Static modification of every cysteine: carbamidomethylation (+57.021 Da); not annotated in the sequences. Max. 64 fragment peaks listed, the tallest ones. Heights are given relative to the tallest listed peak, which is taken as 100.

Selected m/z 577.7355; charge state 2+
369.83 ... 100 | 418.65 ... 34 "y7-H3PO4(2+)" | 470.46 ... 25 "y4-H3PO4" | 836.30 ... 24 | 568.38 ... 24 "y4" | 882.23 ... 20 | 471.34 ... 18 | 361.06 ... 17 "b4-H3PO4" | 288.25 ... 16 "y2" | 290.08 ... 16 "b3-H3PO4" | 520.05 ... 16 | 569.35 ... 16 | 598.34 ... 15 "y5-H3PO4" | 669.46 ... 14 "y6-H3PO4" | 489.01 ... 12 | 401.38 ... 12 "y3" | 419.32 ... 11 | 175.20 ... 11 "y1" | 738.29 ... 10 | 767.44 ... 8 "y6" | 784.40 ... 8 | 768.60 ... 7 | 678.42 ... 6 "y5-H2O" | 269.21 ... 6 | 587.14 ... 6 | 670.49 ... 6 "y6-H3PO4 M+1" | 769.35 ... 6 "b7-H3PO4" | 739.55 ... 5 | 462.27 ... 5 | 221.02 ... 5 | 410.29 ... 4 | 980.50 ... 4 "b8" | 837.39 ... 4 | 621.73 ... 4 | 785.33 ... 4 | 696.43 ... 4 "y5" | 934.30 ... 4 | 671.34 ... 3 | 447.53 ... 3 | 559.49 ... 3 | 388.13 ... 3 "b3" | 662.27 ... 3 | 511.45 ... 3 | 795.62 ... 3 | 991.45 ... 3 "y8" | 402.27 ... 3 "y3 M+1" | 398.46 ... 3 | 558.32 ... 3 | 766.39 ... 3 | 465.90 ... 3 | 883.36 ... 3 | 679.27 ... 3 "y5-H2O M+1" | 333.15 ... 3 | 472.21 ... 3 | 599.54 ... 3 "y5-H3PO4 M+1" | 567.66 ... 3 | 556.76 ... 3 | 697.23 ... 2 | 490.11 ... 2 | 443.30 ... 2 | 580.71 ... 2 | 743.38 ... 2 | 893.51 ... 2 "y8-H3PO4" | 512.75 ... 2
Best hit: YGS[Phospho]AQS[Phospho]LLR
Certainty: confident
Modified residues: phosphorylation on S3 and phosphorylation on S6
Elemental formula: C43H73N13O20P2
Theoretical neutral mass: 1153.4570 Da
Share of listed intensity explained: 40%
Backbone bonds with an ion: 7 of 8
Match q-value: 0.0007
Observed mass: 1153.456 Da
Order not shown by the fragments: G2-S3

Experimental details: Phosphopeptide-enriched digests of Chlamydomonas cells analysed by LC-MS/MS on an LTQ Orbitrap. Experimental condition: organism: Chlamydomonas reinhardtii; material: cells; medium: photoautotrophic, nitrogen-deficient, air with 5% CO2. The digest was prepared with trypsin. Spectrometer: LTQ Orbitrap. Fragment m/z values are accurate only to about 0.5.